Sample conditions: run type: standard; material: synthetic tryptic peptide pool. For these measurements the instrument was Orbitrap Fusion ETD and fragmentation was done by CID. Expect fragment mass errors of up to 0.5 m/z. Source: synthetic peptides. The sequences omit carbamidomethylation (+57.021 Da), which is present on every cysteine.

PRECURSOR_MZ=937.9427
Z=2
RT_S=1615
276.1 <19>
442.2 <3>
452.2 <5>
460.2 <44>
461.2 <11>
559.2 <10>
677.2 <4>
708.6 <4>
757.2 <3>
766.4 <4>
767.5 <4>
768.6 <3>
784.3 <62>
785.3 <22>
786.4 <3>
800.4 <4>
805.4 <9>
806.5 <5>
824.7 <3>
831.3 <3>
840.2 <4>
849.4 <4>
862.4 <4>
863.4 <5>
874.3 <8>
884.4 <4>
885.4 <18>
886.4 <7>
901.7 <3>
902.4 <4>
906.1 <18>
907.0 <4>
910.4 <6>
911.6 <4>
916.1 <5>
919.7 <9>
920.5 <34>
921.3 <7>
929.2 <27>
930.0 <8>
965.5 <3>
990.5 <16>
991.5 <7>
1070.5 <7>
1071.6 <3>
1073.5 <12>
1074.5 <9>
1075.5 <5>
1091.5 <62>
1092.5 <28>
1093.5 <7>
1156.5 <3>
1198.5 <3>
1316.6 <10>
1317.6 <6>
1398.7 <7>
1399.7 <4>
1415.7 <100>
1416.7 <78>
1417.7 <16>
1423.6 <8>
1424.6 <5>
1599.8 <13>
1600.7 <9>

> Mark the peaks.
y2+ = 276.1, y4-H2O+ = 442.2, b4+ = 452.2, y4+ = 460.2, y4+ iso1 = 461.2, y5+ = 559.2, b6+ = 677.2, y7-H2O+ = 766.4, y7+ = 784.3, y7+ iso1 = 785.3, b16++ = 800.4, b7+ = 805.4, b7+ iso1 = 806.5, b8+ = 862.4, y8+ = 885.4, y8+ iso1 = 886.4, b9-NH3+ = 902.4, precursor-H2O++ = 929.2, b10+ = 990.5, b10+ iso1 = 991.5, y11+ = 1070.5, y11+ iso1 = 1071.6, b11-H2O+ = 1073.5, b11-H2O+ iso1 = 1074.5, b11+ = 1091.5, b11+ iso1 = 1092.5, y12+ = 1198.5, b13+ = 1316.6, b13+ iso1 = 1317.6, b14-NH3+ = 1398.7, b14-NH3+ iso1 = 1399.7, b14+ = 1415.7, b14+ iso1 = 1416.7, y14+ = 1423.6, y14+ iso1 = 1424.6, b16+ = 1599.8, b16+ iso1 = 1600.7

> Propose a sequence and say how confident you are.
1. NHLSPQQGGATPQVPSPC	0.99

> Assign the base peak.
The ion b14+ gives the peak at m/z 1415.7; it corresponds to the first 14 residues (NHLSPQQGGATPQV), charge 1+.